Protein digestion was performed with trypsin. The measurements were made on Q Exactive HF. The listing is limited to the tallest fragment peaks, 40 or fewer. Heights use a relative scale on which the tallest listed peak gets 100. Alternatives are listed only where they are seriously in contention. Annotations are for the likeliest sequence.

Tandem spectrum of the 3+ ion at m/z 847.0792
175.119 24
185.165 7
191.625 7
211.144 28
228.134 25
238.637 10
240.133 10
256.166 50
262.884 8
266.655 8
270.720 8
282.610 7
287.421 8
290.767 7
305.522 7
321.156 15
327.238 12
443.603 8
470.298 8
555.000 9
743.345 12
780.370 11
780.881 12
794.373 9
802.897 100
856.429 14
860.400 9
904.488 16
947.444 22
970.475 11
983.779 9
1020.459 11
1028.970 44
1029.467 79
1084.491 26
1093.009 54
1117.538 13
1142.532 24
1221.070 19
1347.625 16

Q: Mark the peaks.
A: 802.897 [y12++], 1029.467 [y16++ iso1], 1093.009 [y17++], 256.166 [b3], 1028.970 [y16++], 1084.491 [y17-NH3++], 228.134 [int(VQ)], 175.119 [y1], 1142.532 [y18++], 947.444 [y15++], 1347.625 [y10], 321.156 [y2-NH3], 856.429 [y6], 1117.538 [y8], 743.345 [y5], 1020.459 [y16-NH3++], 970.475 [y7], 794.373 [y12-NH3++], 860.400 [y13++]

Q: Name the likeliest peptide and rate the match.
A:
1. VGVVQYSSDTRTEFNLNQYYR (secure, 99%)

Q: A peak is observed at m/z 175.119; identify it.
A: m/z 175.119 is y1: the last residue (R), charge 1+.

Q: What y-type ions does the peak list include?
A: y1, y5, y6, y7, y8, y10, y12, y13, y15, y16, y17 and y18.

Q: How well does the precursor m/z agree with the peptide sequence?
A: A theoretical m/z of 847.0786 puts the error at +0.7 ppm.

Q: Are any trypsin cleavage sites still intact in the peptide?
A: 1 left uncut: after R11.